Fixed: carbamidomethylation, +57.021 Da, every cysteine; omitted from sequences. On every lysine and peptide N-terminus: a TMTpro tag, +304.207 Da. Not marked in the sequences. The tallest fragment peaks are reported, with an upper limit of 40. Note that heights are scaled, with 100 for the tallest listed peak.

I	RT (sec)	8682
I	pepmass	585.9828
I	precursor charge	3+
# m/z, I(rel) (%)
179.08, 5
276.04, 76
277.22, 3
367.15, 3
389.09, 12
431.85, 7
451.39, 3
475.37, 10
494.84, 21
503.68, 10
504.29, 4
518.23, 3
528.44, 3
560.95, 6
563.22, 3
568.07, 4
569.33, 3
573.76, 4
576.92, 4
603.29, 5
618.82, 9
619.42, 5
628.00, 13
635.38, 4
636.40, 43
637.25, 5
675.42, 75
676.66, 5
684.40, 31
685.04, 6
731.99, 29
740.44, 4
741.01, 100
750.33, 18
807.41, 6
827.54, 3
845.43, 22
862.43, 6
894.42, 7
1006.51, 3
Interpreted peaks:
179.08: y1
276.04: y2
389.09: y3
603.29: y5
750.33: y6
807.41: y7
894.42: y8
636.40: b3
862.43: b5
475.37: b6++
1006.51: b7
503.68: b7++
628.00: b9++
684.40: b10++
741.01: b11++
845.43: b5-NH3
494.84: b7-H2O++
618.82: b9-H2O++
675.42: b10-H2O++
731.99: b11-H2O++
637.25: b3 isotope
Suggested sequence: AFLPESGFTILPC - 99%
Formula: C76[13C]7H127N15[15N]2O22S; Calculated monoisotopic mass: 1754.9238 Da; Mass error: +1.6 ppm; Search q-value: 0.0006; From protein: Histone-lysine N-methyltransferase KMT5C (Kmt5c, Q6Q783); Residues: 99-111; Observed mass: 1754.927 Da; Peptide ends: one end was not made by the enzyme; Order not fixed by the main ion series: A1-L3, P4-E5

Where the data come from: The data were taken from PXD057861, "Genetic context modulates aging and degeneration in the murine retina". Organism(s): Mus musculus. The sample: material: retina; mixed conditions: nine mouse strains at 4, 12 and 18 months, both sexes, plus pooled carrier channel. Protease for the digest: trypsin. Data were collected with CID fragmentation on Orbitrap Eclipse. Fragment m/z values are accurate only to about 0.5.